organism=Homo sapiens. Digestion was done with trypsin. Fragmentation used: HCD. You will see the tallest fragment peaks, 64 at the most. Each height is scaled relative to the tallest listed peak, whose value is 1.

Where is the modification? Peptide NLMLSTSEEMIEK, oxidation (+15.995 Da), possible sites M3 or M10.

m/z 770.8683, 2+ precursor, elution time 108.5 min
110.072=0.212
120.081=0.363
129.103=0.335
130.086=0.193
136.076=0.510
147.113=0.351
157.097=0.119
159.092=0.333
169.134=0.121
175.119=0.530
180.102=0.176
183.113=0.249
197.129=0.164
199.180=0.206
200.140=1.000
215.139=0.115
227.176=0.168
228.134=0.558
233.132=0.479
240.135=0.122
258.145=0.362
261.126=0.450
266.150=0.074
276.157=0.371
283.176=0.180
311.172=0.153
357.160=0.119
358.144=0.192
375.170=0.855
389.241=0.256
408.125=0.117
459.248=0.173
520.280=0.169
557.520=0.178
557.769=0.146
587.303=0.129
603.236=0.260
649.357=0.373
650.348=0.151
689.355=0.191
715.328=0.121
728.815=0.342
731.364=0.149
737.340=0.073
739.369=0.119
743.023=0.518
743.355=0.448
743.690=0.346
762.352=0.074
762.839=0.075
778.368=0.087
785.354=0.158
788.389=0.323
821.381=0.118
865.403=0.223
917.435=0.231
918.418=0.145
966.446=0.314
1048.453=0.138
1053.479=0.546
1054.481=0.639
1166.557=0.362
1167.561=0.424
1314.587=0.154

The site turns out to be M3: NLM[Oxidation]LSTSEEMIEK. Ion evidence (b3 at 375.170, y9 at 1053.479 and y10 at 1166.557) fits M3, not M10.

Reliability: 99%
Fragment annotation: 129.103 -> y1-H2O | 130.086 -> y1-NH3 | 147.113 -> y1 | 200.140 -> a2 | 228.134 -> b2 | 258.145 -> y2-H2O | 276.157 -> y2 | 311.172 -> b3-CH4SO | 357.160 -> b3-H2O | 358.144 -> b3-NH3 | 375.170 -> b3 | 389.241 -> y3 | 520.280 -> y4 | 762.352 -> precursor-NH3++ | 778.368 -> y6 | 865.403 -> y7 | 966.446 -> y8 | 1053.479 -> y9 | 1054.481 -> y9 13C | 1166.557 -> y10 | 1167.561 -> y10 13C